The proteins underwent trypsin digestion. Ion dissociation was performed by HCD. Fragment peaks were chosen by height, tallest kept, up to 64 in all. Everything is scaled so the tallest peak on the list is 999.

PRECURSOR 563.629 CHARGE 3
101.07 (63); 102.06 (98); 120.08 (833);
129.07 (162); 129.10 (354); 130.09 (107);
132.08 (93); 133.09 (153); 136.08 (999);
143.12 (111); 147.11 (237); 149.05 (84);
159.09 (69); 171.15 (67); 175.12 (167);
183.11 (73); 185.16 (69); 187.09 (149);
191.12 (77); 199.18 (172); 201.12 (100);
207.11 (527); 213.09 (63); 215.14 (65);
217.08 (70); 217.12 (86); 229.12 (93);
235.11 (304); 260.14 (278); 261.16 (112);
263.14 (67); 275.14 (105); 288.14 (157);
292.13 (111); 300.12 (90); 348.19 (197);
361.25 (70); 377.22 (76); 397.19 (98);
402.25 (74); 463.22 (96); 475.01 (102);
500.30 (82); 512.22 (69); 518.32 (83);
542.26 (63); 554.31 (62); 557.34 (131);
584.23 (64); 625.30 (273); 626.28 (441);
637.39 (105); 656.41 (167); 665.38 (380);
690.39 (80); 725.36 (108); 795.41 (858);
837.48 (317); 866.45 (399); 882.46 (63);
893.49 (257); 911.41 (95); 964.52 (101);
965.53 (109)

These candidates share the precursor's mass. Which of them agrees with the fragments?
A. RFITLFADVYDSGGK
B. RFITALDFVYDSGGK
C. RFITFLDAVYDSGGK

Answer: C
Count of matched b and y ions: 8 for A, 7 for B and 10 for C.

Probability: 0.99
Peak labels: 120.08 -> Imm-F; 129.10 -> y1-H2O; 130.09 -> y1-NH3; 136.08 -> Imm-Y; 147.11 -> y1; 261.16 -> y3; 348.19 -> y4; 463.22 -> y5; 500.30 -> b4-H2O; 626.28 -> y6; 637.39 -> a5; 665.38 -> b5; 725.36 -> y7; 893.49 -> b7; 911.41 -> y9; 964.52 -> b8; 965.53 -> b8 iso1